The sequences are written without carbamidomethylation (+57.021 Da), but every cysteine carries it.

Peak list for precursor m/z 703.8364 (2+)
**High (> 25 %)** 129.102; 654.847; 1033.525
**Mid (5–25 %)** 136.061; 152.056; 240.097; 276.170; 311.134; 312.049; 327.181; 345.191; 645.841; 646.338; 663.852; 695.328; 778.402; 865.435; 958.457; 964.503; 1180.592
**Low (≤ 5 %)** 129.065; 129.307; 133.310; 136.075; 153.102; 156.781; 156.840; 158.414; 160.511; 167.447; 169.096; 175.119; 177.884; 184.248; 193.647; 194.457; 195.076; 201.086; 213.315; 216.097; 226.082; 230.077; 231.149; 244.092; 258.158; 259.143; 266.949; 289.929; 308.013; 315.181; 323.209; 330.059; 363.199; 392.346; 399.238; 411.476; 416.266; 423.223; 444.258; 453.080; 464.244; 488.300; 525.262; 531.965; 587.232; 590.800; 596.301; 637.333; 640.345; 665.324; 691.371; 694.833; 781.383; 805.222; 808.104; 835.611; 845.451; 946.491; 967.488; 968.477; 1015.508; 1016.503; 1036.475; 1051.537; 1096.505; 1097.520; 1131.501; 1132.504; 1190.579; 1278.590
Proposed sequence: KFS[Phospho]VSSNLTSTR
Certainty: 99%
Modifications: phosphorylation on S3
Elemental formula: C56H96N17O23P
Explained intensity: 55%
Bonds covered: 9 of 11
Marked peaks:
175.119: y1
363.199: y3
464.244: y4
691.371: y6
778.402: y7
865.435: y8
964.503: y9
276.170: b2
1131.501: b10
1180.592: y11-H3PO4
590.800: y11-H3PO4 2+
258.158: b2-H2O
259.143: b2-NH3
345.191: b3-H3PO4
444.258: b4-H3PO4
845.451: b8-H3PO4
946.491: b9-H3PO4
1033.525: b10-H3PO4
654.847: precursor-H3PO4 2+
694.833: precursor-H2O 2+
695.328: precursor-NH3 2+
1132.504: b10 M+1

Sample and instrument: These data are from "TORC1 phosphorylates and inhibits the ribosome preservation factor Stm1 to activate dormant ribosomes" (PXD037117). Organisms in this study: Saccharomyces cerevisiae and Homo sapiens. Recorded for this sample: extract: phosphopeptides (Fe(III)-IMAC enrichment). Instrument: Orbitrap Fusion Lumos.